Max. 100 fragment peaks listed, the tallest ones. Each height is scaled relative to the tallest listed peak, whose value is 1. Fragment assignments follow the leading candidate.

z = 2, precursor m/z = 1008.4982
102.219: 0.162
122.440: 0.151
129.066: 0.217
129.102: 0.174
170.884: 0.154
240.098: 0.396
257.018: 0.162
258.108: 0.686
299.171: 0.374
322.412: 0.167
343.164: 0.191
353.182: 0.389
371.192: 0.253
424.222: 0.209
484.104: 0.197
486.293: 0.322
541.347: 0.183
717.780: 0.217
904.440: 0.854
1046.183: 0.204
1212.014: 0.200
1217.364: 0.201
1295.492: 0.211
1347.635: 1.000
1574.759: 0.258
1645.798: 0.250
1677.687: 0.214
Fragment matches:
y12: 1347.635
y8: 904.440
b2: 258.108
b2-H2O: 240.098
b3-H2O: 353.182
int. LAN: 299.171
y14: 1574.759
b3: 371.192
y15: 1645.798
b4-H2O: 424.222
y1-H2O: 129.102
Peptide call: EQLANIDTNLGTYSTTFK
Posterior probability: 0.90
Alternatives: nothing close
Calculated mass: 2014.9848 Da; Protein match: Hydrolase (CD630_14360, Q18BV8); Neutral mass: 2014.982 Da; Residues whose order the peaks leave open: E1-Q2, N5-I6, D7-L10, G11-K18

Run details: Source organism: Clostridioides difficile 630. The sample: strain: 630Δerm; genotype: wild type; material: cells; medium: brain heart infusion; treatment: none (control, before nisin); time: 0 min; extract: membrane fraction; method: Q Exactive, top10 DDA. Proteins were proteolysed with trypsin. Tandem mass spectra were obtained by HCD.